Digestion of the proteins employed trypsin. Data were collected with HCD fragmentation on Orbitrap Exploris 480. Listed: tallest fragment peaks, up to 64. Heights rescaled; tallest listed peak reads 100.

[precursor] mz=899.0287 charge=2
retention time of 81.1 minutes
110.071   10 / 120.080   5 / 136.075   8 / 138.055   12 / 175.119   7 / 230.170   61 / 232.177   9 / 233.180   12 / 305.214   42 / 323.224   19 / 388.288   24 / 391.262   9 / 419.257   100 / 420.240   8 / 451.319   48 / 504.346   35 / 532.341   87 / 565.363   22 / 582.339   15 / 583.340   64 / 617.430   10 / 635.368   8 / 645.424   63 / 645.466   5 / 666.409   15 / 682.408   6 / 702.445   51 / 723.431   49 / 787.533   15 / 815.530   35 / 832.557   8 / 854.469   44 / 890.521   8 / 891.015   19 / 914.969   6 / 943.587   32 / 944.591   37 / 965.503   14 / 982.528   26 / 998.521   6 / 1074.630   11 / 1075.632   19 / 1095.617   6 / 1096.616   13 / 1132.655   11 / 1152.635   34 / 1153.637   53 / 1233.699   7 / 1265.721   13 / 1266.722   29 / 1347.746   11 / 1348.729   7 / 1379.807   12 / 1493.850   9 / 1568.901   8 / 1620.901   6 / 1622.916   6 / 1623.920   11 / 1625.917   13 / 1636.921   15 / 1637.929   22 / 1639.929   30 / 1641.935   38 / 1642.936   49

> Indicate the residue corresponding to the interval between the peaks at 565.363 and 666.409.
Peak-to-peak difference 101.046; matches threonine (T), residue mass 101.048.

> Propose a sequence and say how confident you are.
(tmtpro)-NIIGLQMGTNK(tmtpro)
Match confidence: 99%
Lower-ranked matches: none

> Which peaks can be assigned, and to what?
419.257 = b1, 532.341 = b2, 645.424 = b3, 702.445 = b4, 723.431 = y4, 451.319 = y1, 854.469 = y5, 305.214 = tag ion, 944.591 = b6 iso1, 504.346 = a2, 815.530 = b5, 1152.635 = y8, 943.587 = b6, 982.528 = y6, 565.363 = y2, 787.533 = a5, 666.409 = y3, 965.503 = y6-NH3, 1265.721 = y9, 1074.630 = b7, 617.430 = a3, 391.262 = a1, 890.521 = prec-NH3++, 1095.617 = y7

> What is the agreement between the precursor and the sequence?
That is an error of -2.6 ppm, since the calculated m/z is 899.0310.

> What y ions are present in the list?
y1, y2, y3, y4, y5, y6, y7, y8 and y9.

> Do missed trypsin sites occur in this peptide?
No missed sites.

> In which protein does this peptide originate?
Calponin-1 (CNN1, P51911), residues 162 to 172.